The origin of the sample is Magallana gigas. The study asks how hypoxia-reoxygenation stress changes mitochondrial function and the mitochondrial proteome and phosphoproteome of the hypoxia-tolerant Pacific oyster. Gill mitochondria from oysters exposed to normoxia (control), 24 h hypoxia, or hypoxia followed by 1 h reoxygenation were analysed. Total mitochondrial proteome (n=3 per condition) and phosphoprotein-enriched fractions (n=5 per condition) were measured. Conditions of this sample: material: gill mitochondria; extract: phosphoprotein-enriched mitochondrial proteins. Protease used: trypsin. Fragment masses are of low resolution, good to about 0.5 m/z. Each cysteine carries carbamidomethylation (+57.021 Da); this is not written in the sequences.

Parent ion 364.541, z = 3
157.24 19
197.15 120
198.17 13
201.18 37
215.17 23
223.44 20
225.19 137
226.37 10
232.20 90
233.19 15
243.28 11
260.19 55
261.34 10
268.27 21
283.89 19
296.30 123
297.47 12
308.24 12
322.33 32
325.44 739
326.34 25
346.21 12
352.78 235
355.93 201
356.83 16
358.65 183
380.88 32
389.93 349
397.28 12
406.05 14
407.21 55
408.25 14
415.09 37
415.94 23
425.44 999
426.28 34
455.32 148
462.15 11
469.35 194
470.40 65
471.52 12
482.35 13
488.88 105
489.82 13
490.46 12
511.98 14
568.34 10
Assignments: 215.17: a2, 225.19: b2-H2O, 325.44: y6(2+), 358.65: precursor-H2O(3+), 389.93: y7(2+), 425.44: y8(2+)
Putative IDs:
1. EIAEGFLGKK, very high, 99%
Molecular formula: C50H82N12O15
Calculated monoisotopic mass: 1090.6023 Da
Matched intensity: 56%
Bonds covered: 3 of 9
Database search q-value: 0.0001